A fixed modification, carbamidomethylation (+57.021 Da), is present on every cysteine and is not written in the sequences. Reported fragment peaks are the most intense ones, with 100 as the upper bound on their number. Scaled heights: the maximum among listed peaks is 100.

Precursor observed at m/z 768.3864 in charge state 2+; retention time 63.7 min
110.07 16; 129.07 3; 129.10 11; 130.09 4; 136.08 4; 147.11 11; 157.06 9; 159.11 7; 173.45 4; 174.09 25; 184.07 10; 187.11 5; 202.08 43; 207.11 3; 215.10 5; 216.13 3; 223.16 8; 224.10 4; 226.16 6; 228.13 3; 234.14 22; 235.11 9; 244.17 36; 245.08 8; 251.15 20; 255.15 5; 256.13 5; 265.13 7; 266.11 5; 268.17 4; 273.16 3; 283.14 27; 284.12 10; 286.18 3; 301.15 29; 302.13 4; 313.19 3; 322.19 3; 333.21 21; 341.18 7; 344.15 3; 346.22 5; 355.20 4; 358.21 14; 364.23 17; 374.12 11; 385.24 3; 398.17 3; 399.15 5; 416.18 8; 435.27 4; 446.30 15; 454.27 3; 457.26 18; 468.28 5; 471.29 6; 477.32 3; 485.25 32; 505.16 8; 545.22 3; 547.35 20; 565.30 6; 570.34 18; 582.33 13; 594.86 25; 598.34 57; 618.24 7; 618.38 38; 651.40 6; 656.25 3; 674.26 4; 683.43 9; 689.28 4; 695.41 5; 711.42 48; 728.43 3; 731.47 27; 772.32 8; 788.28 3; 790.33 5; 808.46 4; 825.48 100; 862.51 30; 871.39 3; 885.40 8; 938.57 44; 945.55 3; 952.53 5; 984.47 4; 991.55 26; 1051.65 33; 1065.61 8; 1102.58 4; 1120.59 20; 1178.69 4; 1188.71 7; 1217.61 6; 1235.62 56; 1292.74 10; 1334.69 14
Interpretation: NSVDEEMIATIVSK, 0.99
Molecular formula: C64H110N16O25S | Theoretical neutral mass: 1534.7549 Da | Error: +2.2 ppm | Share of listed intensity explained: 42% | Neutral mass: 1534.758 Da
Marked peaks:
m/z 1235.62: y11
m/z 202.08: b2
m/z 618.38: y6
m/z 862.51: y8
m/z 301.15: b3
m/z 283.14: b3-H2O
m/z 731.47: y7
m/z 991.55: y9
m/z 174.09: a2
m/z 234.14: y2
m/z 333.21: y3
m/z 547.35: y5
m/z 1120.59: y10
m/z 446.30: y4
m/z 1334.69: y12
m/z 147.11: y1
m/z 374.12: DEE internal
m/z 129.10: y1-H2O
m/z 284.12: b3-NH3
m/z 184.07: b2-H2O
m/z 505.16: DEEM internal
m/z 416.18: b4
m/z 1217.61: y11-H2O
m/z 399.15: b4-NH3
m/z 302.13: SVD internal
m/z 674.26: b6
m/z 1102.58: y10-H2O
m/z 268.17: IAT-H2O internal
m/z 130.09: y1-NH3
m/z 385.24: ATIV internal
m/z 656.25: b6-H2O
m/z 286.18: IAT internal
m/z 344.15: VDE internal
m/z 398.17: b4-H2O
m/z 216.13: y2-H2O
m/z 788.28: b7-NH3
m/z 273.16: a3
m/z 545.22: b5
Further peaks fit a co-eluting peptide: YALHLIPSGILNPK (2+, m/z 768.45): b2 235.11, y2 244.17, y3 358.21, y4 471.29, b4 485.25, b5 598.34, b6 711.42, y7 728.43, y8 825.48, y9 938.57, b9 952.53, y10 1051.65, b10 1065.61, b11 1178.69, y11 1188.71, b12 1292.74

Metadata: The study's record names Sulfurospirillum multivorans and Sulfurospirillum cavolei NBRC 109482. enzyme=trypsin. These are HCD spectra acquired on Orbitrap Fusion.